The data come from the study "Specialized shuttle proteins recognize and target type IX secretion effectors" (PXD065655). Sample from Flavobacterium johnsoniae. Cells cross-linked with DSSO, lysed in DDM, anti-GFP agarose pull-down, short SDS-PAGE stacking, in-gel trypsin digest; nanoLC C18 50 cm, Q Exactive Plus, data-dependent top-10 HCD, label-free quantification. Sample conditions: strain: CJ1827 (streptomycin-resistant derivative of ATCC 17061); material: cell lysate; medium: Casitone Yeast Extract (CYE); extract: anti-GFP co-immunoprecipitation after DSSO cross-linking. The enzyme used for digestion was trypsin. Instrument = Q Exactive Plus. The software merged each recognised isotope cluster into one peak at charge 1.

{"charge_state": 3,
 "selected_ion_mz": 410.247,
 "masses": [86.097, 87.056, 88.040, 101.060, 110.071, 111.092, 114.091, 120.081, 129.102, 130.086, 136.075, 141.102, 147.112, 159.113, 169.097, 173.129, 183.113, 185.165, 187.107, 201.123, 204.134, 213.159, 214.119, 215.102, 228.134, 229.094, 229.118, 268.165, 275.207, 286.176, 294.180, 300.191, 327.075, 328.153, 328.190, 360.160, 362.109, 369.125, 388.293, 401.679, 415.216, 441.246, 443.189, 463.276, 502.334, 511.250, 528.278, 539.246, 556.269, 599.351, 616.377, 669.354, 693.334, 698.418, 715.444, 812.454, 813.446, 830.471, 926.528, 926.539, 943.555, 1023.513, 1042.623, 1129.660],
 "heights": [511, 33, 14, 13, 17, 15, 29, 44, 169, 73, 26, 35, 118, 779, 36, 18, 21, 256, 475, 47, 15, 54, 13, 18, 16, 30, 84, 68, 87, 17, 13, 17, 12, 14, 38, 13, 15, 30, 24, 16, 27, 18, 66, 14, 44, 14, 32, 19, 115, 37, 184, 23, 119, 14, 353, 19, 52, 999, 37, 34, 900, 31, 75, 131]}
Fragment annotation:
y1 +K: 147.112
y2 +K: 275.207
y3 +I: 388.293
y4 +N: 502.334
y5 +N: 616.377
y6 +V: 715.444
y7 +D: 830.471
y8 +I: 943.555
y9 +V: 1042.623
y10 +S: 1129.660
b2 +VS: 187.107
b3 +V: 286.176
y1-H2O: 129.102
y1-NH3: 130.086
y5-NH3: 599.351
y6-NH3: 698.418
y7-H2O: 812.454
y7-NH3: 813.446
y8-NH3: 926.528
y8-H2O(2+): 463.276
b2-H2O: 169.097
b3-H2O: 268.165
a2: 159.113
int. VI-CO: 185.165
int. ID-CO: 201.123
int. VI: 213.159
int. VN: 214.119
int. DV: 215.102
int. NI: 228.134
int. NN: 229.094
int. ID: 229.118
int. SVI: 300.191
int. SVID: 415.216
int. VNNI: 441.246
int. DVNN: 443.189
imm. L/I: 86.097
imm. N: 87.056
imm. D: 88.040
Leading candidate: VSVIDVNNIKK [0.99]
Bonds covered: 10 of 10
Organism: Flavobacterium johnsoniae
Measured neutral mass: 1227.719 Da
Order not fixed by the main ion series: none